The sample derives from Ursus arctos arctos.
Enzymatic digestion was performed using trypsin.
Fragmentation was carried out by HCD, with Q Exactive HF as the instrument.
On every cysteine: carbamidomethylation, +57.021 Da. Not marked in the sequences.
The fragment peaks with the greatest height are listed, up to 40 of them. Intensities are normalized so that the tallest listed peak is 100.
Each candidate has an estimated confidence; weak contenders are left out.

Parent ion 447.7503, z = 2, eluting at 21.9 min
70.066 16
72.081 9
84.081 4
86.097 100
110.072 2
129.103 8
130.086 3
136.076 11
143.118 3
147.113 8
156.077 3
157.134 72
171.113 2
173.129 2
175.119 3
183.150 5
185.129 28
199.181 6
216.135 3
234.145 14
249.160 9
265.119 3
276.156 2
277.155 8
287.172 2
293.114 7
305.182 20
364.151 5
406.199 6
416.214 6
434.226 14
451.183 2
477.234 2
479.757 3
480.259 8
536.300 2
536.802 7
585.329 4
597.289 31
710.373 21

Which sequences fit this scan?
ALIYEASK
P(correct): 0.99

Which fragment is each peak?
ion	m/z
L/I immonium	86.097
a2	157.134
y5	597.289
b2	185.129
y6	710.373
y3	305.182
y2	234.145
y4	434.226
Y immonium	136.076
IY-28 internal	249.160
y1-18	129.103
IY internal	277.155
y1	147.113
YE internal	293.114
IYE internal	406.199
y4-18	416.214
YEA internal	364.151
K-17 immonium	84.081
y2-18	216.135
y1-17	130.086
YE-28 internal	265.119
IYEA internal	477.234
YEAS internal	451.183
y3-18	287.172